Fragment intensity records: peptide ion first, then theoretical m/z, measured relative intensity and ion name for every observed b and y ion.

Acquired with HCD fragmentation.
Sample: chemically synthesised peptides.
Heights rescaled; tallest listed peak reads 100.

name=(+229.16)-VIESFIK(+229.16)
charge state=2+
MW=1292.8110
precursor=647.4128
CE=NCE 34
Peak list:
329.239 Th, 100 b1
376.276 Th, 61 y1
442.323 Th, 46 b2
489.360 Th, 28 y2
571.365 Th, 48 b3
636.428 Th, 23 y3
658.397 Th, 26 b4
723.460 Th, 61 y4
805.466 Th, 37 b5
852.503 Th, 57 y5
918.550 Th, 34 b6
965.587 Th, 98 y6

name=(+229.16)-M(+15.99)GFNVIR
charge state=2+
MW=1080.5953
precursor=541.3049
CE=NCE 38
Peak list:
175.119 Th, 100 y1
288.203 Th, 5 y2
377.206 Th, 2 b1
387.271 Th, 2 y3
434.227 Th, 2 b2
501.314 Th, 5 y4
581.295 Th, 3 b3
648.383 Th, 3 y5
695.338 Th, 10 b4
705.404 Th, 28 y6
794.407 Th, 7 b5

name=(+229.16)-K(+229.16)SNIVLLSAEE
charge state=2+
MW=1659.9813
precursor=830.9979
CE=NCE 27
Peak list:
148.060 Th, 1 y1
277.103 Th, 6 y2
348.140 Th, 3 y3
435.172 Th, 5 y4
500.831 Th, 33 b5^2
548.256 Th, 5 y5
557.373 Th, 76 b6^2
587.428 Th, 2 b1
613.915 Th, 100 b7^2
657.431 Th, 70 b8^2
661.340 Th, 4 y6
692.950 Th, 25 b9^2
757.471 Th, 75 b10^2
760.409 Th, 1 y7
788.503 Th, 2 b3
901.587 Th, 5 b4
1000.656 Th, 11 b5
1113.740 Th, 10 b6
1226.824 Th, 7 b7
1313.856 Th, 3 b8
1384.893 Th, 1 b9

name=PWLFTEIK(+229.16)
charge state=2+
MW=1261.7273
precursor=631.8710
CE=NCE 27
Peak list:
284.139 Th, 100 b2
360.229 Th, 2 y4^2
376.276 Th, 43 y1
397.223 Th, 58 b3
433.763 Th, 2 y5^2
489.360 Th, 33 y2
544.292 Th, 16 b4
583.345 Th, 3 y7^2
618.402 Th, 31 y3
645.340 Th, 5 b5
719.450 Th, 60 y4
774.382 Th, 9 b6
866.518 Th, 66 y5
887.466 Th, 7 b7
979.603 Th, 48 y6
1165.682 Th, 2 y7

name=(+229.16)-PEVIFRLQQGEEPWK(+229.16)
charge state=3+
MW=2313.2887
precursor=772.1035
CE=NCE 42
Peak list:
327.223 Th, 2 b1
330.208 Th, 8 y3^2
376.276 Th, 100 y1
456.266 Th, 59 b2
486.297 Th, 11 b6^2
542.839 Th, 2 b7^2
555.334 Th, 58 b3
562.355 Th, 32 y2
606.869 Th, 3 b8^2
659.408 Th, 91 y3
668.418 Th, 55 b4
670.898 Th, 3 b9^2
699.409 Th, 3 b10^2
763.930 Th, 17 b11^2
788.450 Th, 10 y4
815.486 Th, 19 b5
828.451 Th, 13 b12^2
876.978 Th, 4 b13^2
880.488 Th, 3 y12^2
917.493 Th, 2 y5
930.022 Th, 6 y13^2
971.588 Th, 2 b6
974.514 Th, 13 y6
1102.573 Th, 4 y7
1230.632 Th, 1 y8
1343.716 Th, 4 y9
1499.817 Th, 4 y10
1526.853 Th, 2 b11
1655.895 Th, 2 b12

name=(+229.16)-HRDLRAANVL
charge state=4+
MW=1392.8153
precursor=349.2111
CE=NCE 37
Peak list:
132.102 Th, 87 y1
175.115 Th, 5 b2^3
184.118 Th, 12 b1^2
213.457 Th, 3 b3^3
231.170 Th, 4 y2
262.169 Th, 17 b2^2
303.186 Th, 83 b5^3
319.682 Th, 79 b3^2
326.865 Th, 29 b6^3
345.213 Th, 4 y3
350.544 Th, 23 b7^3
367.229 Th, 22 b1
376.224 Th, 11 b4^2
388.558 Th, 100 b8^3
454.275 Th, 14 b5^2
489.793 Th, 22 b6^2
523.330 Th, 5 b2
525.312 Th, 21 b7^2
582.333 Th, 44 b8^2
638.357 Th, 27 b3
751.441 Th, 6 b4

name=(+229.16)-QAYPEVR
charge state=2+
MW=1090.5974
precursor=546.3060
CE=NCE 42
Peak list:
175.119 Th, 69 y1
274.187 Th, 100 y2
358.229 Th, 46 b1
429.266 Th, 61 b2
500.283 Th, 11 y4
592.329 Th, 73 b3
663.346 Th, 8 y5
734.383 Th, 18 y6
818.425 Th, 35 b5
917.493 Th, 9 b6